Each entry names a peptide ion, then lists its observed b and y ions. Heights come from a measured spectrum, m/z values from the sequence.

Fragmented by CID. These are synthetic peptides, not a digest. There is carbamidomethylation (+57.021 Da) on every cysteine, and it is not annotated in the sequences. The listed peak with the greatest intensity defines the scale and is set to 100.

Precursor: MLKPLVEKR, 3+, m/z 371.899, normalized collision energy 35
(152.111, 1) y2^2+;
(175.119, 7) y1;
(187.117, 1) b3^2+;
(235.643, 1) b4^2+;
(245.132, 12) b2;
(266.166, 6) y4^2+;
(292.185, 1) b5^2+;
(303.214, 20) y2;
(322.708, 2) y5^2+;
(371.235, 1) y6^2+;
(373.227, 1) b3;
(406.241, 1) b7^2+;
(432.257, 27) y3;
(435.282, 100) y7^2+;
(470.280, 1) b4;
(470.288, 1) b8^2+;
(491.824, 88) y8^2+;
(531.325, 15) y4;
(583.364, 6) b5;
(644.409, 5) y5;
(682.432, 2) b6;
(741.462, 35) y6;
(811.475, 1) b7;
(869.557, 1) y7

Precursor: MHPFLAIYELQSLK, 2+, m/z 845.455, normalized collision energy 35
(260.197, 1) y2;
(269.107, 24) b2;
(347.229, 2) y3;
(366.159, 1) b3;
(405.720, 1) b7^2+;
(475.287, 2) y4;
(487.252, 1) b8^2+;
(497.284, 1) y8^2+;
(513.228, 2) b4;
(551.773, 1) b9^2+;
(588.372, 4) y5;
(589.345, 2) y10^2+;
(608.315, 1) b10^2+;
(626.312, 7) b5;
(672.344, 1) b11^2+;
(697.349, 8) b6;
(711.406, 19) y12^2+;
(715.860, 1) b12^2+;
(717.414, 6) y6;
(772.403, 2) b13^2+;
(779.935, 5) y13^2+;
(810.433, 9) b7;
(880.477, 16) y7;
(973.496, 4) b8;
(993.562, 11) y8;
(1064.599, 16) y9;
(1102.539, 3) b9;
(1177.683, 6) y10;
(1215.623, 3) b10;
(1324.751, 3) y11;
(1343.682, 3) b11;
(1421.804, 100) y12;
(1430.714, 1) b12;
(1543.798, 1) b13;
(1558.863, 1) y13

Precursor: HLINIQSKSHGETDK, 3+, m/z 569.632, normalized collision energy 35
(182.097, 1) y3^2+;
(251.150, 35) b2;
(262.140, 4) y2;
(275.129, 2) y5^2+;
(296.184, 3) b5^2+;
(343.659, 4) y6^2+;
(360.214, 2) b6^2+;
(363.187, 10) y3;
(364.234, 7) b3;
(387.175, 10) y7^2+;
(451.222, 5) y8^2+;
(467.777, 4) b8^2+;
(478.277, 17) b4;
(492.230, 5) y4;
(494.738, 9) y9^2+;
(511.293, 7) b9^2+;
(549.251, 21) y5;
(558.768, 16) y10^2+;
(579.823, 6) b10^2+;
(591.361, 13) b5;
(608.333, 4) b11^2+;
(615.310, 8) y11^2+;
(672.331, 35) y12^2+;
(672.855, 35) b12^2+;
(686.310, 15) y6;
(719.420, 29) b6;
(723.378, 8) b13^2+;
(728.873, 100) y13^2+;
(773.342, 28) y7;
(780.892, 66) b14^2+;
(785.415, 75) y14^2+;
(806.452, 6) b7;
(901.437, 3) y8;
(934.547, 7) b8;
(988.469, 12) y9;
(1021.579, 1) b9;
(1116.528, 3) y10;
(1158.638, 1) b10;
(1215.659, 1) b11;
(1229.612, 1) y11;
(1343.655, 1) y12;
(1344.702, 1) b12

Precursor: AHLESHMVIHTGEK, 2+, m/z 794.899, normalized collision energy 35
(276.155, 3) y2;
(322.187, 27) b3;
(333.177, 8) y3;
(434.225, 28) y4;
(451.230, 23) b4;
(453.219, 1) b8^2+;
(457.742, 1) y8^2+;
(526.271, 3) y9^2+;
(538.262, 16) b5;
(569.787, 8) y10^2+;
(571.283, 57) y5;
(578.290, 7) b10^2+;
(628.814, 6) b11^2+;
(634.309, 1) y11^2+;
(657.325, 19) b12^2+;
(675.321, 18) b6;
(684.367, 60) y6;
(690.851, 100) y12^2+;
(721.846, 75) b13^2+;
(759.380, 37) y13^2+;
(783.436, 39) y7;
(806.361, 31) b7;
(905.430, 68) b8;
(914.476, 44) y8;
(1018.514, 74) b9;
(1051.535, 42) y9;
(1138.567, 73) y10;
(1155.573, 39) b10;
(1256.620, 7) b11;
(1267.610, 56) y11;
(1313.642, 3) b12;
(1380.694, 51) y12;
(1442.685, 2) b13

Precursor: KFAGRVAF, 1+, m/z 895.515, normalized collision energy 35
(276.171, 3) b2;
(336.192, 1) y3;
(347.208, 6) b3;
(404.229, 5) b4;
(492.293, 7) y4;
(549.314, 13) y5;
(560.330, 98) b5;
(620.352, 30) y6;
(659.399, 27) b6;
(730.436, 100) b7;
(767.420, 27) y7

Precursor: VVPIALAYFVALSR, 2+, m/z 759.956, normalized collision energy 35
(262.151, 3) y2;
(296.197, 1) b3;
(375.235, 8) y3;
(409.281, 1) b4;
(428.240, 1) y7^2+;
(446.272, 10) y4;
(480.318, 3) b5;
(545.341, 5) y5;
(593.402, 5) b6;
(612.361, 1) y11^2+;
(660.887, 100) y12^2+;
(664.439, 9) b7;
(692.409, 7) y6;
(710.422, 1) y13^2+;
(827.503, 4) b8;
(855.472, 13) y7;
(926.509, 8) y8;
(974.571, 4) b9;
(1039.594, 6) y9;
(1073.639, 9) b10;
(1110.631, 4) y10;
(1144.677, 10) b11;
(1223.715, 1) y11;
(1257.760, 7) b12;
(1320.767, 6) y12;
(1344.793, 3) b13

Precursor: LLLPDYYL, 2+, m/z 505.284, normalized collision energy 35
(227.175, 26) b2;
(295.165, 43) y2;
(340.259, 33) b3;
(437.312, 10) b4;
(458.229, 8) y3;
(552.339, 6) b5;
(573.255, 5) y4;
(670.308, 67) y5;
(715.403, 47) b6;
(783.392, 9) y6;
(878.466, 100) b7;
(896.476, 2) y7

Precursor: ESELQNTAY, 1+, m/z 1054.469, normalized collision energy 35
(346.124, 2) b3;
(354.166, 1) y3;
(459.209, 3) b4;
(468.209, 3) y4;
(587.267, 15) b5;
(596.267, 14) y5;
(701.310, 12) b6;
(709.352, 11) y6;
(802.358, 32) b7;
(838.394, 39) y7;
(873.395, 100) b8;
(925.426, 1) y8

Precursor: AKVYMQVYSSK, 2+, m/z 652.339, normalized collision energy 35
(200.139, 10) b2;
(234.145, 3) y2;
(292.158, 1) y5^2+;
(297.159, 1) b5^2+;
(299.208, 13) b3;
(321.177, 11) y3;
(356.187, 1) y6^2+;
(361.189, 1) b6^2+;
(462.271, 9) b4;
(484.240, 17) y4;
(503.239, 1) y8^2+;
(535.771, 1) b9^2+;
(552.773, 1) y9^2+;
(579.287, 1) b10^2+;
(583.309, 10) y5;
(593.312, 11) b5;
(616.821, 17) y10^2+;
(711.367, 19) y6;
(721.370, 5) b6;
(820.439, 11) b7;
(842.408, 40) y7;
(983.502, 12) b8;
(1005.471, 97) y8;
(1070.534, 4) b9;
(1104.539, 100) y9;
(1157.566, 4) b10;
(1232.634, 1) y10

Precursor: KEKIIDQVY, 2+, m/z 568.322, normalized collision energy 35
(182.081, 14) y1;
(250.166, 1) b4^2+;
(258.145, 6) b2;
(281.150, 22) y2;
(306.708, 1) b5^2+;
(364.221, 5) b6^2+;
(386.240, 11) b3;
(409.208, 11) y3;
(428.250, 11) b7^2+;
(439.753, 1) y7^2+;
(477.785, 100) b8^2+;
(499.324, 21) b4;
(504.274, 1) y8^2+;
(524.235, 12) y4;
(612.408, 48) b5;
(637.319, 5) y5;
(727.435, 47) b6;
(750.403, 5) y6;
(855.493, 37) b7;
(878.498, 9) y7;
(954.562, 22) b8;
(1007.541, 18) y8

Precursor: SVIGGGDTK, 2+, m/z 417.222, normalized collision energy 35
(147.113, 1) y1;
(187.108, 35) b2;
(239.119, 1) y5^2+;
(248.160, 5) y2;
(300.192, 14) b3;
(324.172, 28) y7^2+;
(357.213, 5) b4;
(363.187, 1) y3;
(373.706, 3) y8^2+;
(420.209, 1) y4;
(471.256, 1) b6;
(477.230, 8) y5;
(534.252, 35) y6;
(586.283, 8) b7;
(647.336, 100) y7;
(687.331, 1) b8;
(746.404, 1) y8

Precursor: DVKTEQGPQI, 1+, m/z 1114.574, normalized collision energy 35
(343.198, 1) b3;
(357.213, 7) y3;
(414.235, 7) y4;
(444.245, 4) b4;
(542.293, 22) y5;
(573.288, 9) b5;
(671.336, 7) y6;
(701.346, 42) b6;
(758.368, 32) b7;
(772.384, 22) y7;
(855.421, 4) b8;
(900.479, 62) y8;
(983.479, 48) b9;
(999.547, 100) y9

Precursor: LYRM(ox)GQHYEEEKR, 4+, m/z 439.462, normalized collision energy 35
(144.757, 1) y3^3+;
(152.111, 2) y2^2+;
(175.119, 10) y1;
(216.632, 18) y3^2+;
(230.785, 1) y5^3+;
(277.155, 2) b2;
(281.153, 2) y4^2+;
(285.140, 2) y6^3+;
(290.649, 1) b4^2+;
(303.214, 9) y2;
(319.160, 1) b5^2+;
(330.826, 11) y7^3+;
(383.189, 3) b6^2+;
(392.520, 3) y9^3+;
(398.850, 2) b9^3+;
(427.206, 37) y6^2+;
(432.257, 6) y3;
(433.256, 18) b3;
(451.719, 5) b7^2+;
(493.565, 41) y11^3+;
(495.736, 33) y7^2+;
(533.250, 10) b8^2+;
(547.919, 100) y12^3+;
(561.299, 5) y4;
(580.291, 3) b4;
(588.276, 3) y9^2+;
(597.772, 19) b9^2+;
(637.313, 1) b5;
(662.293, 59) b10^2+;
(690.342, 4) y5;
(726.814, 4) b11^2+;
(739.844, 1) y11^2+;
(765.371, 3) b6;
(853.405, 4) y6;
(902.430, 1) b7;
(990.464, 1) y7;
(1065.493, 1) b8